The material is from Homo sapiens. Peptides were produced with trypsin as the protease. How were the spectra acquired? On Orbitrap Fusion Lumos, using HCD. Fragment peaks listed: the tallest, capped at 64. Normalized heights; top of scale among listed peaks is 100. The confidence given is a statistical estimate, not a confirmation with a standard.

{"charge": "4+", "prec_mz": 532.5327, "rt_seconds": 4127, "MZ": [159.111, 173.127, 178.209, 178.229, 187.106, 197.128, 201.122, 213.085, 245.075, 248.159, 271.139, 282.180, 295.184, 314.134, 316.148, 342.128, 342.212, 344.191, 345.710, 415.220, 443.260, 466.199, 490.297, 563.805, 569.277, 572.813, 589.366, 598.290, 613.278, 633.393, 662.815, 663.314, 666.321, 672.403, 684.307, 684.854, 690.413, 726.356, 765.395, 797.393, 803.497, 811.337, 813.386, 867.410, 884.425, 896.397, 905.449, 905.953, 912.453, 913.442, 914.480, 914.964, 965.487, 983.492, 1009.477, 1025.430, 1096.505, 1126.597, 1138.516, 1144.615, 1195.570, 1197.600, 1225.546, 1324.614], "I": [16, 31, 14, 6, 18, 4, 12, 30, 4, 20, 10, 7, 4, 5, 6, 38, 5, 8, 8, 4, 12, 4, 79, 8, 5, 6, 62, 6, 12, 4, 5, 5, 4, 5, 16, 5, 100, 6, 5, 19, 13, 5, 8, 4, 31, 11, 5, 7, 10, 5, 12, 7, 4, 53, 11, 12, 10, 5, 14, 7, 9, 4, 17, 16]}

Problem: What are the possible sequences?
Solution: VSLDVNHFAPDELTVK[GG]TK, probability 99%

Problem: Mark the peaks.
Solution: 248.159 is y2, 490.297 is y3, 589.366 is y4, 295.184 is y4^2, 197.128 is y4^3, 690.413 is y5, 345.710 is y5^2, 803.497 is y6, 1144.615 is y9, 572.813 is y9^2, 187.106 is b2, 415.220 is b4, 765.395 is b7, 912.453 is b8, 983.492 is b9, 1195.570 is b11, 598.290 is b11^2, 1324.614 is b12, 662.815 is b12^2, 672.403 is y5-H2O, 1126.597 is y9-H2O, 563.805 is y9-H2O^2, 905.449 is y15-H2O^2, 905.953 is y15-NH3^2, 282.180 is b3-H2O, 965.487 is b9-H2O, 159.111 is a2, 173.127 is SL-CO internal, 201.122 is SL internal, 213.085 is PD internal, 245.075 is DE internal, 316.148 is SLD internal, 342.128 is PDE internal, 342.212 is VK[GG] internal, 344.191 is K[GG]T internal, 443.260 is TVK[GG] internal, 663.314 is b12^2 isotope

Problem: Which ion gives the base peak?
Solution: That peak, m/z 690.413, is y5: the last 5 residues (TVKTK), charge 1+.

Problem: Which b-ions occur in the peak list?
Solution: b2, b4, b7, b8, b9, b11 and b12.

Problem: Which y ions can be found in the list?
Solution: y2, y3, y4, y5, y6 and y9.

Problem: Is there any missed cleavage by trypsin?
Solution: Missed cleavages: none.